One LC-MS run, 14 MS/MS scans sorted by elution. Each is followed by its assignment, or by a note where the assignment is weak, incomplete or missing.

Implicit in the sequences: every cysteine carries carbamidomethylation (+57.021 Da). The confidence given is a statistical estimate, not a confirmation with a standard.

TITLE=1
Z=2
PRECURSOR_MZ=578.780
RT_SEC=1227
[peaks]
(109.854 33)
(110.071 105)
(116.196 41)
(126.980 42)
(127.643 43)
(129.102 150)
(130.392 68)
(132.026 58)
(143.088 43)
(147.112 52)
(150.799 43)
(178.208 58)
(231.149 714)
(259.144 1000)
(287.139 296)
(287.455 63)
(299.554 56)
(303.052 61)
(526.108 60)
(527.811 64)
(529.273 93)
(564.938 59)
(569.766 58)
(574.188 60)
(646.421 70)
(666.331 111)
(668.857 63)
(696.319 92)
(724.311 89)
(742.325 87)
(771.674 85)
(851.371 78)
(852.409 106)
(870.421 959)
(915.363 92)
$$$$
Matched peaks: nothing assigned
Candidate: none found

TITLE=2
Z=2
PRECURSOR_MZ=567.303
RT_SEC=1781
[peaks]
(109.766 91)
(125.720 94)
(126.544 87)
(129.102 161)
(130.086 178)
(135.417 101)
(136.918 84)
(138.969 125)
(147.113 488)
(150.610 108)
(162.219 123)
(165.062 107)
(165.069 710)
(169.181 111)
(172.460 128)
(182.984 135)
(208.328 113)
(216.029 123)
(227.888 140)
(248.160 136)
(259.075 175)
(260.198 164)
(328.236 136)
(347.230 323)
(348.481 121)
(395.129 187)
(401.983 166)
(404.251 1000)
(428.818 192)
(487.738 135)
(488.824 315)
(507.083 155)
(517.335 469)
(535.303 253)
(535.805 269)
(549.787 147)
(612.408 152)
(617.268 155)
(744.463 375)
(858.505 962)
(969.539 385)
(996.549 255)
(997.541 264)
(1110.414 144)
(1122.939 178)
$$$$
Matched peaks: nothing assigned
Candidate: no reliable match

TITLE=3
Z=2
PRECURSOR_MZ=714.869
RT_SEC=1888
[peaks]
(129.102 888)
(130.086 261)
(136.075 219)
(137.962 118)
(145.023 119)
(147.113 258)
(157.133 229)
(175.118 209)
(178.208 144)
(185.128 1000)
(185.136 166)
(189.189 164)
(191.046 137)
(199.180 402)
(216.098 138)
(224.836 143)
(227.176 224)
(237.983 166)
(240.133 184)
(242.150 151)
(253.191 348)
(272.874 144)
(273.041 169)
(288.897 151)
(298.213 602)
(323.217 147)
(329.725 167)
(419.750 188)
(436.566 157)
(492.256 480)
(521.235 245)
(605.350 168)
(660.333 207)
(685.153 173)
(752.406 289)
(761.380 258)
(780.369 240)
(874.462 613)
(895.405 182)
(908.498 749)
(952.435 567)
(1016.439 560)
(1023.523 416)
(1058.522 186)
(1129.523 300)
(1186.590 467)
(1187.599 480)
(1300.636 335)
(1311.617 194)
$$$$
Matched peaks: nothing assigned
Candidate: no peptide assigned

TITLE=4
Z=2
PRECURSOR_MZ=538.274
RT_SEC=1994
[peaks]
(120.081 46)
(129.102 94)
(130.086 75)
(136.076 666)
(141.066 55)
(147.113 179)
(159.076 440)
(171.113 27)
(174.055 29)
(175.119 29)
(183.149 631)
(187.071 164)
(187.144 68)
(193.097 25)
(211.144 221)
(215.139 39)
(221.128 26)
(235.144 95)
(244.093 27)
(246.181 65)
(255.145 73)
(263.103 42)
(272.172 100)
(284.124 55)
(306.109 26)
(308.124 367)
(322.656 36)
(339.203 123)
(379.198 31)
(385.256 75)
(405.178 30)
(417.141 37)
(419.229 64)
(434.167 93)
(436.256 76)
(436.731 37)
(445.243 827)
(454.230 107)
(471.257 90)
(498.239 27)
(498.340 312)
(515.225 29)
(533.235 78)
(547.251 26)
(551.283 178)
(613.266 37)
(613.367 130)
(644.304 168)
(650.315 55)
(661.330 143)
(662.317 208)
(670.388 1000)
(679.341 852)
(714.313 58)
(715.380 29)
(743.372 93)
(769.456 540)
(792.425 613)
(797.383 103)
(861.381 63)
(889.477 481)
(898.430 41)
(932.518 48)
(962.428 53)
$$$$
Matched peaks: nothing assigned
Candidate: unidentified
A peptide near this m/z would explain some peaks: ITFTDFGM[Oxidation]K, 2+, precursor 538.26. Ions: 147.113 (y1); 215.139 (b2); 498.239 (y4); 613.266 (y5); 714.313 (y6); 861.381 (y7); 962.428 (y8)

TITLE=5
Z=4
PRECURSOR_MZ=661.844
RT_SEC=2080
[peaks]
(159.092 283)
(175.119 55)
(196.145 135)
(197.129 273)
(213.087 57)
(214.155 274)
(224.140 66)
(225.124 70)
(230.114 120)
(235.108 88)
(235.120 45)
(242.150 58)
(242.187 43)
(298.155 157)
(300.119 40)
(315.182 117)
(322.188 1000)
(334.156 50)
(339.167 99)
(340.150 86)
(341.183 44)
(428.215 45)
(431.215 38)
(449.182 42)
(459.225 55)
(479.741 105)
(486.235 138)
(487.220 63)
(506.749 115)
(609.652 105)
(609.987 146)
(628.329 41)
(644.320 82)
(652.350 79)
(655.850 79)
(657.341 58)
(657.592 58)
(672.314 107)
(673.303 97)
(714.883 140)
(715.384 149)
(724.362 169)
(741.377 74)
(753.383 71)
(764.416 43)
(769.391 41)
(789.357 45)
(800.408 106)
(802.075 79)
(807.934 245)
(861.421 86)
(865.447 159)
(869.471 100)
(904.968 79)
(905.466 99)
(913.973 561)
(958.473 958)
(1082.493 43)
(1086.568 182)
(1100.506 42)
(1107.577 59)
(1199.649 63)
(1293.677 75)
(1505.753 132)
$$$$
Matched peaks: nothing assigned
Candidate: none found

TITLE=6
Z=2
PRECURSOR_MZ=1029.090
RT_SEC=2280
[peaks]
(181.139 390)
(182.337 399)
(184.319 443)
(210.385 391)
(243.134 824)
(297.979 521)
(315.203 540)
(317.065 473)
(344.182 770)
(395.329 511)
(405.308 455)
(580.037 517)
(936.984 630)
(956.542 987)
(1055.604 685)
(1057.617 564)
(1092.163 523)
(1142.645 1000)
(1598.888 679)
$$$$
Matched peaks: nothing assigned
Candidate: not identified

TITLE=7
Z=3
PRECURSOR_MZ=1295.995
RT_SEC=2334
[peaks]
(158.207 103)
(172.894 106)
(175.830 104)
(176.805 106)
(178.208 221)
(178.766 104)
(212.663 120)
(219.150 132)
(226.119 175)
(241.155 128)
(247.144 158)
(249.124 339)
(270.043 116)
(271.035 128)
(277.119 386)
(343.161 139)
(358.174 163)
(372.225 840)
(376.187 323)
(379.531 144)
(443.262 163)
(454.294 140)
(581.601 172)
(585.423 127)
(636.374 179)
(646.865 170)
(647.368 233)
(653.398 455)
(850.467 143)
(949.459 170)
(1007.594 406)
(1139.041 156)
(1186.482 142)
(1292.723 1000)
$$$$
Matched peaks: nothing assigned
Candidate: unidentified

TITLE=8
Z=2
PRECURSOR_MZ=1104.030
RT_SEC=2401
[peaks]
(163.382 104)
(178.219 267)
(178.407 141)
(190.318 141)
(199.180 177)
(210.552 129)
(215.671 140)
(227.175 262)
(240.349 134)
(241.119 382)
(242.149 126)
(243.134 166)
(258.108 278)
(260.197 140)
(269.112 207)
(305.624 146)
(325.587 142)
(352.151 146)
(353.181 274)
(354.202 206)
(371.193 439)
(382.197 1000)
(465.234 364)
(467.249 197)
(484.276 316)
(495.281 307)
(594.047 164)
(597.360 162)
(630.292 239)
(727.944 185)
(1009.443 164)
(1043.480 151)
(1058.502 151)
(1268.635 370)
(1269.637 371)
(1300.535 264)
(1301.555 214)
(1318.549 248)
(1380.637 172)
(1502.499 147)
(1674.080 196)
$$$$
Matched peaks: nothing assigned
Candidate: not identified

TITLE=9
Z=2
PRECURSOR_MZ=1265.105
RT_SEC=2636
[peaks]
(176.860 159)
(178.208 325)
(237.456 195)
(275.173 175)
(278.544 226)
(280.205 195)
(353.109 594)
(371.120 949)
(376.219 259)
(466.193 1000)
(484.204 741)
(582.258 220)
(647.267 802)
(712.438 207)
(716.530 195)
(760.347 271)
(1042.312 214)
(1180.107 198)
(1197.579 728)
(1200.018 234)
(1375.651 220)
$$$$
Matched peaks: nothing assigned
Candidate: not identified

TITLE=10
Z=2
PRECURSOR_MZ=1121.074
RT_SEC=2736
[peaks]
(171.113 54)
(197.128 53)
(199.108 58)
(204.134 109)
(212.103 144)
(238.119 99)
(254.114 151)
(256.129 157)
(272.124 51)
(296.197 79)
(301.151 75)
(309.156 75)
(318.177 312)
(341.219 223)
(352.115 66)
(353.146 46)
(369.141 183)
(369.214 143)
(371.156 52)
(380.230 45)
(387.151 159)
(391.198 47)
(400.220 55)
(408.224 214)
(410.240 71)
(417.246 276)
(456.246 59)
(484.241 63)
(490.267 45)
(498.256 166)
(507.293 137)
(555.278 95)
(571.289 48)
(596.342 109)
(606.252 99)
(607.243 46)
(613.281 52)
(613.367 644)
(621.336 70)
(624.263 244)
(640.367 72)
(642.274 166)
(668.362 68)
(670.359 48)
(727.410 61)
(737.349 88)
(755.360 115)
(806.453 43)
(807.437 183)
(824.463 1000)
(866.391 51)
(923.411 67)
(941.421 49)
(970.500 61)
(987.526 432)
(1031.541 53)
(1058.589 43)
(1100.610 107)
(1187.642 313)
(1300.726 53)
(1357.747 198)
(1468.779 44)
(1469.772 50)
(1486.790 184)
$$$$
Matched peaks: nothing assigned
Candidate: no confident match

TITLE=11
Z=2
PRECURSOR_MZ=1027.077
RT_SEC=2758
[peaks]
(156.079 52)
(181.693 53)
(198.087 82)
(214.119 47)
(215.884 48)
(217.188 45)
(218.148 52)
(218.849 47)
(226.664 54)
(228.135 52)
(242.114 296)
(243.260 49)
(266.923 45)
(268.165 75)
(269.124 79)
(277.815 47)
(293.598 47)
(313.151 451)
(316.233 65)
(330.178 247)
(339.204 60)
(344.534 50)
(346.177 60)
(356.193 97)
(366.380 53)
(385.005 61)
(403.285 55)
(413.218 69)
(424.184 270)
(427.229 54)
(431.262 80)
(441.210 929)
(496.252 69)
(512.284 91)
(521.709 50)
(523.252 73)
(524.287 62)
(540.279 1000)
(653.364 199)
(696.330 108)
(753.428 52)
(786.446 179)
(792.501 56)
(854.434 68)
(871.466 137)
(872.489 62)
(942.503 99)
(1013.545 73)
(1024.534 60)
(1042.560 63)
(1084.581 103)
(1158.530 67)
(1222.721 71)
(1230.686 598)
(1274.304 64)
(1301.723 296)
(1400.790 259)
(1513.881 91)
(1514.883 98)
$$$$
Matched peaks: 1400.790 (y12); 1513.881 (y13); 313.151 (b3); 540.279 (b5); 653.364 (b6); 523.252 (b5-17); 512.284 (a5); 1514.883 (y13 iso1)
Candidate: TPNLNLLVNGLDTIKWNK (tentative)

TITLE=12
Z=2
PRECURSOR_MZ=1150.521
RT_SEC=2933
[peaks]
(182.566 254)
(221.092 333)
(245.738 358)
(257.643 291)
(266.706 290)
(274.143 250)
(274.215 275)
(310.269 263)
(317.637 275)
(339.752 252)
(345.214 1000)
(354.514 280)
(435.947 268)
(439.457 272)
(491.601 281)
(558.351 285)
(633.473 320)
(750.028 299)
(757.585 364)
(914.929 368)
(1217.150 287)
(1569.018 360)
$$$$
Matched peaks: nothing assigned
Candidate: unassigned

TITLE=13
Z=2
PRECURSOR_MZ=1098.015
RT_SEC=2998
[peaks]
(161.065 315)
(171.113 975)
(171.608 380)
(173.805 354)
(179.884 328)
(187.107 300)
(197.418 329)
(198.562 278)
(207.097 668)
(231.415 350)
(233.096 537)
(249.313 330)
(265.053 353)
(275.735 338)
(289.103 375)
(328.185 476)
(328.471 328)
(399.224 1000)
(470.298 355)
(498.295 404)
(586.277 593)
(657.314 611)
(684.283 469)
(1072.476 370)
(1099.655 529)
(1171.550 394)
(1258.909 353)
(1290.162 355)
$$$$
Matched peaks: nothing assigned
Candidate: no peptide assigned

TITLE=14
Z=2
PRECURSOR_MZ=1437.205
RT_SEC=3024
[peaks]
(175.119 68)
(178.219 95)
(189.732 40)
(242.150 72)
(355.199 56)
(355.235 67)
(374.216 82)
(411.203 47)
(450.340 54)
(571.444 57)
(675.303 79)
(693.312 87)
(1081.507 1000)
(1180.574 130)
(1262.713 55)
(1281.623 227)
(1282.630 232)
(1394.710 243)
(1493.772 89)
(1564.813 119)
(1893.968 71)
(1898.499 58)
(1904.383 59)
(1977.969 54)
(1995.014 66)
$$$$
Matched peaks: nothing assigned
Candidate: unknown
A peptide near this m/z would explain some peaks: TAEDYLGQTVTEAVITVPAYFNDAQR, 2+, precursor 1436.70. Ions: 175.119 (y1); 374.216 (y3); 693.312 (b6); 1081.507 (y9); 1180.574 (y10); 1281.623 (y11); 1394.710 (y12); 1493.772 (y13); 1564.813 (y14); 1893.968 (y17); 1995.014 (y18)

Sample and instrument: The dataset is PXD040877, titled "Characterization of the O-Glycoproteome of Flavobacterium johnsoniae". The specimen is from Flavobacterium johnsoniae UW101. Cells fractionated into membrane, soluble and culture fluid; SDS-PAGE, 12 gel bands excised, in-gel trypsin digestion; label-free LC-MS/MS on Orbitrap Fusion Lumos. Recorded for this sample: strain: UW101; extract: SDS-PAGE gel bands, trypsin digest. Protease for the digest: trypsin. These spectra were measured on Orbitrap Fusion Lumos.